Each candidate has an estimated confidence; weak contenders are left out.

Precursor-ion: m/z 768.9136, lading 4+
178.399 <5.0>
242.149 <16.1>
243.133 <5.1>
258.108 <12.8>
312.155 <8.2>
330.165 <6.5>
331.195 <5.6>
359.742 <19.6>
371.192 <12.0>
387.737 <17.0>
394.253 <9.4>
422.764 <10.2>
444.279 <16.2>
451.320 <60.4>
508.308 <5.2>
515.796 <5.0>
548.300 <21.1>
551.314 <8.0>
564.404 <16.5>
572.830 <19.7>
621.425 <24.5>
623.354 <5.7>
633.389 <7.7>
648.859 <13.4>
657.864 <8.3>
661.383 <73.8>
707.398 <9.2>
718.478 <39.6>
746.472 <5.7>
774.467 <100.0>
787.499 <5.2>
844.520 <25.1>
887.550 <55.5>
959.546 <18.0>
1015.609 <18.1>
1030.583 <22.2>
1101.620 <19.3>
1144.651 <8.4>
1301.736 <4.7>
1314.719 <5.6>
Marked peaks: y1 +K[TMTpro] 451.320; y2 +L 564.404; y3 +G 621.425; y4 +P 718.478; y4++ 359.742; b2 +[TMTpro]-EN 548.300; b3 +L 661.383; b4 +I 774.467; b5 +L 887.550; b6 +Q 1015.609; b7 +E 1144.651; y5-H3PO4 787.499; y5-H3PO4++ 394.253; y6-H3PO4 844.520; y6-H3PO4++ 422.764; y7-H3PO4 959.546; y8-H3PO4 1030.583; y8-H3PO4++ 515.796; y9-H3PO4 1101.620; y9-H3PO4++ 551.314; y11-H3PO4 1301.736; b9-H2O 1314.719; a3 633.389; a4 746.472; int. LQ 242.149; int. IE 243.133; int. QE 258.108; int. IES-H2O 312.155; int. IES 330.165; int. LQE 371.192
Assignment: [TMTpro]-ENLILQETSVIESLAADGS[Phospho]PGLK[TMTpro] - very strong, 99%
Formula: C119[13C]14H225N28[15N]4O47P | Calculated mass: 3071.6289 Da | Mass error: -1.2 ppm | Matched intensity: 86% | Bonds covered: 10 of 22 | Taxon: Homo sapiens | Order not fixed by the main ion series: E1-N2, T8-S19

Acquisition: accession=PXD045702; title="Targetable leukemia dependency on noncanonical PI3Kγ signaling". Sample from Homo sapiens. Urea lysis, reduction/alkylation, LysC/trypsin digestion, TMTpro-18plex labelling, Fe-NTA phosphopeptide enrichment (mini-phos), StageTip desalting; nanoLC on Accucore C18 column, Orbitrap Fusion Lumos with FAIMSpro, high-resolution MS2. Conditions of this sample: extract: phosphopeptide enrichment (Fe-NTA). The enzyme used for digestion was trypsin. Data were collected with HCD fragmentation on Orbitrap Fusion Lumos.